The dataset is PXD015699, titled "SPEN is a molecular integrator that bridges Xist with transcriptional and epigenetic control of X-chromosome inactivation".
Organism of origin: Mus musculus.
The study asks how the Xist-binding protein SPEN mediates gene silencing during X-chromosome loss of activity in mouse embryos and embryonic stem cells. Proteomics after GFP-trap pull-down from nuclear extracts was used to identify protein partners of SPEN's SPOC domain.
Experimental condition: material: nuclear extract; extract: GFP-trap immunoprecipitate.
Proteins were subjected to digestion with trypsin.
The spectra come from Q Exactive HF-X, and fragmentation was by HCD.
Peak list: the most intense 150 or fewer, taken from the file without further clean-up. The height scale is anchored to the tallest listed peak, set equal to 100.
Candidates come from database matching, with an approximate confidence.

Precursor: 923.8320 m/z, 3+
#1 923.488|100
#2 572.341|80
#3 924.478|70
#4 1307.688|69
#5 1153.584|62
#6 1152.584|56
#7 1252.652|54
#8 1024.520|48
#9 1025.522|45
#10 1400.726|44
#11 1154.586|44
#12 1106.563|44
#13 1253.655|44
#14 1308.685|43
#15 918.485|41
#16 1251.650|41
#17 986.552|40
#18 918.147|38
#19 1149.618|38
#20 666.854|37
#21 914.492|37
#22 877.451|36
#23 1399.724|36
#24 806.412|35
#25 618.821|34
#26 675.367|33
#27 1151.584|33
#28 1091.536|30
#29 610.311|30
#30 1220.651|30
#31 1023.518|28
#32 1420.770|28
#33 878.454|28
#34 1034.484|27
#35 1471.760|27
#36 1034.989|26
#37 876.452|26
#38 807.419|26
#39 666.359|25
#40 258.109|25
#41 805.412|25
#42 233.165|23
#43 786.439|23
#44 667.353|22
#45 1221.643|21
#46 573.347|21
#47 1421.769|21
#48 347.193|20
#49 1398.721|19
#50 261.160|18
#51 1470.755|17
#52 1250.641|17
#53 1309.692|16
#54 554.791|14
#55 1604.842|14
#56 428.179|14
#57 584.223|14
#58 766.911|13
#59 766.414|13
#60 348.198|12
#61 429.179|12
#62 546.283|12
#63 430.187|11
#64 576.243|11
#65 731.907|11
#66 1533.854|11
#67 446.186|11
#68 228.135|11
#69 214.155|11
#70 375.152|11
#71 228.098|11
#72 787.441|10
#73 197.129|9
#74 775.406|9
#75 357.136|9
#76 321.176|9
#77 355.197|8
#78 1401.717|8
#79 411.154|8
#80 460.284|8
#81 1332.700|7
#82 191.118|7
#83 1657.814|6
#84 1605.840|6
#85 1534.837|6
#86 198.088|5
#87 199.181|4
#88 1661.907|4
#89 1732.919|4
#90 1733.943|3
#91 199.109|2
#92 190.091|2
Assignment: QNSKDIHTLAQLISAYSLVDPEKAK (90%)
Modifications: none; Calculated mass: 2768.4709 Da; Protein: Signal recognition particle subunit SRP72 (Srp72, F8VQC1); Residues whose order the peaks leave open: Q1-A10, S17-L18, V19-D20, P21-K25
Ions assigned: int PEK at 355.197; b10-NH3 2+ at 546.283; b10 2+ at 554.791; y5 at 572.341; y5 M+1 at 573.347; b11-NH3 2+ at 610.311; b11 2+ at 618.821; b12-H2O 2+ at 666.359; b12-NH3 2+ at 666.854; b12-NH3 2+ M+1 at 667.353; b12 2+ at 675.367; b13 2+ at 731.907; b14-H2O 2+ at 766.414; b14-H2O 2+ M+1 at 766.911; y7 at 786.439; y7 M+1 at 787.441; parent-NH3 3+ at 918.147; parent-NH3 3+ M+1 at 918.485; y9 at 986.552; y10 at 1149.618; y11 at 1220.651; y12 at 1307.688; y12 M+1 at 1308.685; y12 M+2 at 1309.692; b12-NH3 at 1332.700; y13 at 1420.770; y13 M+1 at 1421.769; y14 at 1533.854; y15 at 1661.907